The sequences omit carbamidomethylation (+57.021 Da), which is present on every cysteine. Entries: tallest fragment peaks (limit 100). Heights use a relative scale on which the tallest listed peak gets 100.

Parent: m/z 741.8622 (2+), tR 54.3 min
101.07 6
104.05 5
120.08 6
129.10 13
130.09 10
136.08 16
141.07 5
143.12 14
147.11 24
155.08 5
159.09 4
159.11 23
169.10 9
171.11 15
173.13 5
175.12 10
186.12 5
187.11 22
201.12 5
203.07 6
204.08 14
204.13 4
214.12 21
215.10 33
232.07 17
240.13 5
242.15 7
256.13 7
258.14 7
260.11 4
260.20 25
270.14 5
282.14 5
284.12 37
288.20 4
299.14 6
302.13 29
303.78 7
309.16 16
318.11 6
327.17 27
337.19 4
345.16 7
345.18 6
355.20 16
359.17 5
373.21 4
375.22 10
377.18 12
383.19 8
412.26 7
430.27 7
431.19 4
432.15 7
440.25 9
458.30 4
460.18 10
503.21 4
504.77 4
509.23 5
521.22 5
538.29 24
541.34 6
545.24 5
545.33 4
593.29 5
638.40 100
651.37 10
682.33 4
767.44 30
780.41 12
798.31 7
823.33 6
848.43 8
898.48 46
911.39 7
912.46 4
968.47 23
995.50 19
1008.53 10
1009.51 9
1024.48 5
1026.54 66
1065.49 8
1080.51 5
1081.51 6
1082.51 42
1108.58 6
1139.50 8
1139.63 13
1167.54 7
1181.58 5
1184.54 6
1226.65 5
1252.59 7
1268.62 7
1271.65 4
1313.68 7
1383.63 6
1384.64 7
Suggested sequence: VDSVNGMEIYDIK (high)
Molecular formula: C64H103N15O23S
Intensity explained: 33%
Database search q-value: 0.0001
Protein: Amine oxidase (LOC116308551, A0A6P8J5B0)
Neutral mass: 1481.710 Da
Order taken from the database: G6-M7
Marked peaks: {"imm(M)": 104.05, "y(1)-18": 129.10, "y(1)-17": 130.09, "imm(Y)": 136.08, "y(1)": 147.11, "a(2)": 187.11, "b(2)": 215.10, "y(2)": 260.20, "b(3)-18": 284.12, "b(3)": 302.13, "internal-GME": 318.11, "y(3)": 375.22, "b(4)-18": 383.19, "internal-GMEI": 431.19, "internal-NGME": 432.15, "internal-EIYD": 521.22, "y(4)": 538.29, "y(5)": 651.37, "y(6)": 780.41, "y(8)": 968.47, "y(9)-17": 1065.49, "y(9)": 1082.51, "y(10)": 1181.58, "y(11)": 1268.62, "y(12)": 1383.63, "y(12) 13C": 1384.64}
Probably co-isolated: GLSSIQMEPGPVIR, 2+, precursor 742.40. Ions: b(2) 171.11, y(1) 175.12, b(3) 258.14, y(2) 288.20, b(4) 345.18, y(5) 541.34, y(6) 638.40, y(7) 767.44, y(8) 898.48, y(9) 1026.54, y(10) 1139.63, y(11) 1226.65, y(12) 1313.68

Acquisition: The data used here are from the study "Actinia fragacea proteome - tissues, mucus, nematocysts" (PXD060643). Sample species: Actinia fragacea. Recorded for this sample: material: nematocysts; extract: SDT buffer protein extract, trypsin digest. Proteins were digested with trypsin. Acquisition was done on Q Exactive HF.